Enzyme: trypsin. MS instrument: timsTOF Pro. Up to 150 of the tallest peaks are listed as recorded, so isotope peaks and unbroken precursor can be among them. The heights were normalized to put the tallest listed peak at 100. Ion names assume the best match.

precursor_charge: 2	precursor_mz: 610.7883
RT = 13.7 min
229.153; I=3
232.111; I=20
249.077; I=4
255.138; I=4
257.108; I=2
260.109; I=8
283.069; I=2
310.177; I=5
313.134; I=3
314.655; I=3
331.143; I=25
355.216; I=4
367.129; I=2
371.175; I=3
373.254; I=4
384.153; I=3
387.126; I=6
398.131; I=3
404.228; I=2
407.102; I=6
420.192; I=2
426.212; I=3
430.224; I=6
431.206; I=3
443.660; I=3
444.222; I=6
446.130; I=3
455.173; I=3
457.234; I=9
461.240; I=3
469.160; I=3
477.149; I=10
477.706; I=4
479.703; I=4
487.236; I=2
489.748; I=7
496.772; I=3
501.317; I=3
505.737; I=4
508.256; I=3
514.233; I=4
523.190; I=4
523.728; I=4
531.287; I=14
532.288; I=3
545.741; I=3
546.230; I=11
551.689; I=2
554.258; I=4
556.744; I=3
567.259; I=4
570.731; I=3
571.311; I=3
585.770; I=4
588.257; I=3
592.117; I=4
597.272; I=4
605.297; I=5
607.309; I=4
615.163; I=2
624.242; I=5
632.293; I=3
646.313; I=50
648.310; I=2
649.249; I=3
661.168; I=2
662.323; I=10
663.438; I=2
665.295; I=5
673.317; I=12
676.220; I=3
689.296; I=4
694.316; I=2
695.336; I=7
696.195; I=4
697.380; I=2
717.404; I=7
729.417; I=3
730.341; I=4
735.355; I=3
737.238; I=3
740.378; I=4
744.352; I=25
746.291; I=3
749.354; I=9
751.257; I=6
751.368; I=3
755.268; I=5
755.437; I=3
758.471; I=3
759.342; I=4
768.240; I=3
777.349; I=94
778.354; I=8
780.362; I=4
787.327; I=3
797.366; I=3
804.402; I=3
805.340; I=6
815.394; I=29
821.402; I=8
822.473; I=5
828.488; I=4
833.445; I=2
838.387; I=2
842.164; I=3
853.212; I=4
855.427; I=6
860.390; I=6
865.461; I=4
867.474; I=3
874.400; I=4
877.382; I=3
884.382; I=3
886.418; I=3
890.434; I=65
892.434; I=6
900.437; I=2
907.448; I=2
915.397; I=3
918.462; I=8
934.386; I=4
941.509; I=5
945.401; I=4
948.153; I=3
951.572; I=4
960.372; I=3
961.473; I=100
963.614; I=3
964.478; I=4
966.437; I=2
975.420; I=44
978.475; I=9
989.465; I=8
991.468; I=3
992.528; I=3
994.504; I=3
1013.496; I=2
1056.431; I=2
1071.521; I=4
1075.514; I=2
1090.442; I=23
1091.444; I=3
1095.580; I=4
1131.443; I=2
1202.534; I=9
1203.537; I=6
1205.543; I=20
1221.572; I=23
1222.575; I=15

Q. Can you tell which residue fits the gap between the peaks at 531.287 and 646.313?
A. The match is aspartate (D): gap 115.026, residue mass 115.027.

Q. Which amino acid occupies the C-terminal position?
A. It is arginine (R).

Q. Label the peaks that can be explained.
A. 961.47 y9; 777.35 y7; 890.43 y8; 646.31 y6; 331.14 b3; 232.11 a2; 531.29 y5; 457.23 y4-NH3; 778.35 y7 M+1; 260.11 b2; 444.22 b4; 759.34 y7-H2O; 314.66 y6-H2O++; 313.13 b3-H2O; 532.29 y5 M+1; 426.21 b4-H2O

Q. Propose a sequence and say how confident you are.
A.
1. C[Carbamidomethyl]VAIMDGTTPR [99%]

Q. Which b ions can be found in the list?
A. b2, b3 and b4.

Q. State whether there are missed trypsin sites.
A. No, none.

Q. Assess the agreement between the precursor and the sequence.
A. The deviation from the calculated m/z of 610.7917 is -5.6 ppm.